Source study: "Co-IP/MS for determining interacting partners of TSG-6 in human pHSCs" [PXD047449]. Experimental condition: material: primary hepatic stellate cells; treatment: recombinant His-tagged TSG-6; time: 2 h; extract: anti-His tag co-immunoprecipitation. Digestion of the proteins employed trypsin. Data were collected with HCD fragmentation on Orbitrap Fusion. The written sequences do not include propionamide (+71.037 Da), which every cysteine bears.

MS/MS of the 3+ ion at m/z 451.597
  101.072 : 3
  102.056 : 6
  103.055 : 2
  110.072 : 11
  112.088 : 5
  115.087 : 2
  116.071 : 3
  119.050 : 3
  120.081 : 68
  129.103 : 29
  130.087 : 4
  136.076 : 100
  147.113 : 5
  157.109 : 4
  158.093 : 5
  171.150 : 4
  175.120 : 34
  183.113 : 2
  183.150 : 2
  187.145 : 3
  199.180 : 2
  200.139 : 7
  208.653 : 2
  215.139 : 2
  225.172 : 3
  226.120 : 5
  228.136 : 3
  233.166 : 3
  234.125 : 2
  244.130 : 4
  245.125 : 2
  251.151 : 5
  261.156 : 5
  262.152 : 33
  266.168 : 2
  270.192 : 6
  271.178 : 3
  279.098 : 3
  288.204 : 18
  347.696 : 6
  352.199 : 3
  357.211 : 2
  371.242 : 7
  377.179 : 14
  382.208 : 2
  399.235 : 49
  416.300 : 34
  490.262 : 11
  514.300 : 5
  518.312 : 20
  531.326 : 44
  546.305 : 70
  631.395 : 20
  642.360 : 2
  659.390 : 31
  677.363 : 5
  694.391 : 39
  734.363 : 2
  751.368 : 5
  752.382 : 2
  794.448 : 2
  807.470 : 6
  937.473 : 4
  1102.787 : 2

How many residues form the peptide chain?
The peptide has 10 residues.

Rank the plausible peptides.
RLEFLYDKLR [99%]

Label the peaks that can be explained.
immonium E at 102.056, immonium R-17 at 112.088, immonium F at 120.081, immonium Y at 136.076, y1-18 at 157.109, y1-17 at 158.093, y1 at 175.120, y3-17(2+) at 200.139, y3(2+) at 208.653, int(DK) at 244.130, y4(2+) at 266.168, b2 at 270.192, y2-17 at 271.178, int(YD) at 279.098, y2 at 288.204, y5(2+) at 347.696, a3 at 371.242, b3-17 at 382.208, b3 at 399.235, y3 at 416.300, y4-17 at 514.300, a4 at 518.312, y4 at 531.326, b4 at 546.305, a5 at 631.395, b5-17 at 642.360, b5 at 659.390, y5-17 at 677.363, y5 at 694.391, y6 at 807.470, b7 at 937.473

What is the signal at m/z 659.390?
m/z 659.390 is b5: the first 5 residues (RLEFL), charge 1+.

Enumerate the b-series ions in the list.
b2, b3, b4, b5 and b7.